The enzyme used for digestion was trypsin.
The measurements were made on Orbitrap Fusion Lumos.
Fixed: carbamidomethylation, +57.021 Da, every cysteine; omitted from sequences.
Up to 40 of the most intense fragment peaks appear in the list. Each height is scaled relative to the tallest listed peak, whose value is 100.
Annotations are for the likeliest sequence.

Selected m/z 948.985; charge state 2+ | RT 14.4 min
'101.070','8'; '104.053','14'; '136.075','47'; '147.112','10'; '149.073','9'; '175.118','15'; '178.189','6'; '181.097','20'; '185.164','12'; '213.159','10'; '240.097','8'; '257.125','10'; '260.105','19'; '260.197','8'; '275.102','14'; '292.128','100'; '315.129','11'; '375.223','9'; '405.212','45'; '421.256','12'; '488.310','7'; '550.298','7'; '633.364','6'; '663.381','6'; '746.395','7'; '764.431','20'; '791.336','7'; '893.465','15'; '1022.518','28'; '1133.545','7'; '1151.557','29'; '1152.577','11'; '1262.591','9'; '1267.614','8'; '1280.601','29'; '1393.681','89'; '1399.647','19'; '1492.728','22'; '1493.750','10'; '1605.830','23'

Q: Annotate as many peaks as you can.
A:
175.118  y1
421.256  y3
550.298  y4
663.381  y5
764.431  y6
893.465  y7
1022.518  y8
1151.557  y9
1280.601  y10
1393.681  y11
1605.830  y13
292.128  b2
405.212  b3
1133.545  b9
1262.591  y10-H2O
275.102  b2-NH3
185.164  int. LV-CO
213.159  int. LV
101.070  immonium Q
136.075  immonium Y

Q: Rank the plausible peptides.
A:
1) YQLVLEEEETIEFVR (prob. 99%)